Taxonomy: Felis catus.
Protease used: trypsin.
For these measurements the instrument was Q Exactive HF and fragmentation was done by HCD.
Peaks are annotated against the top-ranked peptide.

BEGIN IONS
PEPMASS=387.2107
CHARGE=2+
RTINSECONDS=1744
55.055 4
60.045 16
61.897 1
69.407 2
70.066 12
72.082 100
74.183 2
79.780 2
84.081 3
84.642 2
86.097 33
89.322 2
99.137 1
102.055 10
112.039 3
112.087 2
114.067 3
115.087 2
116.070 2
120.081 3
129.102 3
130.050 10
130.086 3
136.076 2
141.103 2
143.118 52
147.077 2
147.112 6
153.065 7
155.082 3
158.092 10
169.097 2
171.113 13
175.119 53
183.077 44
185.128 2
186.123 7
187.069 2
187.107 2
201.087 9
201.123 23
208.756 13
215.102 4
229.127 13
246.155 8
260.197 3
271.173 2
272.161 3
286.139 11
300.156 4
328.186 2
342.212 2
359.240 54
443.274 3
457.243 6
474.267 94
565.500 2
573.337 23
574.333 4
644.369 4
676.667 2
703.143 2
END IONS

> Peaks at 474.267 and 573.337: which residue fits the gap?
That is a gap of 99.070, so it matches valine (V) (residue mass 99.068).

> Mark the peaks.
175.119 = y(1) +R, 246.155 = y(2) +A, 359.240 = y(3) +L, 474.267 = y(4) +D, 573.337 = y(5) +V, 644.369 = y(6) +A, 130.050 = b(1) +[+42.0106]-S, 201.087 = b(2) +A, 300.156 = b(3) +V, 158.092 = y(1)-NH3, 229.127 = y(2)-NH3, 342.212 = y(3)-NH3, 457.243 = y(4)-NH3, 183.077 = b(2)-H2O, 102.055 = a(1), 272.161 = a(3), 143.118 = int(AV-CO), 171.113 = int(AV), 185.128 = int(LA), 187.107 = int(VD-CO), 215.102 = int(VD), 286.139 = int(AVD), 328.186 = int(VDL), 60.045 = immonium S, 72.082 = immonium V, 86.097 = immonium L/I, 112.087 = immonium R-NH3

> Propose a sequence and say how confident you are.
[+42.0106]-SAVDLAR (firm)